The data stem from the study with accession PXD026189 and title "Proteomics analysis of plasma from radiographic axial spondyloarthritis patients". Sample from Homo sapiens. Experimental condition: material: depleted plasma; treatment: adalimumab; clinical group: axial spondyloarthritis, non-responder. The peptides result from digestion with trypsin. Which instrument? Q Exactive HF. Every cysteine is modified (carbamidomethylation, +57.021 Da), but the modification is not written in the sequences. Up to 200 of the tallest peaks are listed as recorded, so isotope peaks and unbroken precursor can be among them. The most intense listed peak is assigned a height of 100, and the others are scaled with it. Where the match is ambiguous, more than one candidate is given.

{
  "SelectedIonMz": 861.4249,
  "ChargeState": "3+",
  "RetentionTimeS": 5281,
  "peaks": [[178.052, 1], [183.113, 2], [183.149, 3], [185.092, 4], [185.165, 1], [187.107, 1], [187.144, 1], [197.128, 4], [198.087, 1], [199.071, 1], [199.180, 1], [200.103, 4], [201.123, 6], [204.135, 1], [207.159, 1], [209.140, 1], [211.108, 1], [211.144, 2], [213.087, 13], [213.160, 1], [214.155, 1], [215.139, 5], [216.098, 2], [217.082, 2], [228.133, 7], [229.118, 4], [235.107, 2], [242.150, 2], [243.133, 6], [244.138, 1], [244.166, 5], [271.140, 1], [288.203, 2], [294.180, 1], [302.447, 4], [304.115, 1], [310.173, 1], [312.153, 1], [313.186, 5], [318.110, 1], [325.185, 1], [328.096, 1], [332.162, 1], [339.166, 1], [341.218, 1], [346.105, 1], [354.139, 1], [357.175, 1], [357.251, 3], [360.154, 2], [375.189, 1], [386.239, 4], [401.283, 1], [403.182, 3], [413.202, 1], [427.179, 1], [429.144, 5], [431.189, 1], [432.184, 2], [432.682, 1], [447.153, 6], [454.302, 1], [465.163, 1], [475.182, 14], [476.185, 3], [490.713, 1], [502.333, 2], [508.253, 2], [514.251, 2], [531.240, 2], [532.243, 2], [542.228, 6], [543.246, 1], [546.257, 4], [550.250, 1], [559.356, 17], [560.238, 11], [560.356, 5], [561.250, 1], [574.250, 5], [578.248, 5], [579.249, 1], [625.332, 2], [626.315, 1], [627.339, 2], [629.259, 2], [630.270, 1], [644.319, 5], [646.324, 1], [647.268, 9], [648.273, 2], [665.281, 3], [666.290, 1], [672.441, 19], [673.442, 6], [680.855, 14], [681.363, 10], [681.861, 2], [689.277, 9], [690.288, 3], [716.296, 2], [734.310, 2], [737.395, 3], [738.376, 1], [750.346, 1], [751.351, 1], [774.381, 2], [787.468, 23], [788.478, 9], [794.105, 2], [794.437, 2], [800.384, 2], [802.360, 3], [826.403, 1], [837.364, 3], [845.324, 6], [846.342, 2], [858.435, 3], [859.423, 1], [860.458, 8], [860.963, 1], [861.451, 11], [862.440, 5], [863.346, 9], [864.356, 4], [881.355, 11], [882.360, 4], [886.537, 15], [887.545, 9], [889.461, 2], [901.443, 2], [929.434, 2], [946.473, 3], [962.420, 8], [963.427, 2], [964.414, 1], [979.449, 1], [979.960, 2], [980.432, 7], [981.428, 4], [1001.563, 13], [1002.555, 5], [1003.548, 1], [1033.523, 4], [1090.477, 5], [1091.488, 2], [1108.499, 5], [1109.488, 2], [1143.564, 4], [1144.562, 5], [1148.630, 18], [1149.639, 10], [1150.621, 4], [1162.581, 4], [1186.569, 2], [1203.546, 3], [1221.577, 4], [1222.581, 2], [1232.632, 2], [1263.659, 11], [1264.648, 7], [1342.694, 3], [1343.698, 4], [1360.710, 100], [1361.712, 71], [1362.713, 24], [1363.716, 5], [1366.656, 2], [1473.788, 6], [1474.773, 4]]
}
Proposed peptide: Q[Deamidated]SM[Oxidation]TLSSEVQIPDFDVDLGTILR picked at isotope +1
Certainty: 0.90
Monoisotopic mass: 2580.2629 Da
Explained intensity: 73%
Bonds covered: 18 of 22
Species: Homo sapiens
Measured neutral mass: 2581.253 Da (M+1 peak)
Stretches of unproven order: Q1-S2, M3-T4, S7-E8, L22-R23
Peak annotations:
y12: 1360.710
y12 isotope: 1361.712
y12 2nd isotope: 1362.713
y7: 787.468
y6: 672.441
y10: 1148.630
y5: 559.356
y8: 886.537
y12²⁺: 680.855
int. PDFD: 475.182
int. PD: 213.087
y9: 1001.563
b8: 881.355
y11: 1263.659
b5-H2O: 560.238
y12²⁺ isotope: 681.363
y10 isotope: 1149.639
b8-H2O: 863.346
b6-H2O: 647.268
int. PDFDVD: 689.277
y8 isotope: 887.545
y7 isotope: 788.478
b9-H2O: 962.420
b9: 980.432
int. VQ: 228.133
int. LS: 201.123
y6 isotope: 673.442
y13: 1473.788
b4-H2O: 447.153
b10-H2O: 1090.477
y12 3rd isotope: 1363.716
b5: 578.248
y5 isotope: 560.356
int. TL: 215.139
int. PDFDV: 574.250
b9 isotope: 981.428
b8-H2O isotope: 864.356
b8 isotope: 882.360
int. EV: 229.118
int. TL-H2O: 197.128
int. PD-CO: 185.092
b11: 1221.577
y12-H2O isotope: 1343.698
b6: 665.281
y13²⁺: 737.395
b11-H2O: 1203.546
y12-H2O: 1342.694
int. PDFD isotope: 476.185
int. SSEV: 403.182
int. IP-CO: 183.149
y12²⁺ 2nd isotope: 681.861
y2: 288.203
b7-H2O: 734.310
int. PDF: 360.154
int. IP: 211.144
int. LS-H2O: 183.113
int. QI: 242.150
b10-H2O isotope: 1091.488
b2: 217.082
b11 isotope: 1222.581
b5-CH4SO: 514.251
b6-H2O isotope: 648.273
y4: 502.333
b9-H2O isotope: 963.427
int. EVQ: 357.175
int. EVQ-H2O: 339.166
int. SSE: 304.115
int. QI-CO: 214.155
b2-H2O: 199.071
int. EV-H2O: 211.108
b5 isotope: 579.249
b4: 465.163
a5: 550.250
b6 isotope: 666.290
int. VQI: 341.218
y3: 401.283
b3-H2O: 346.105
int. TL-CO: 187.144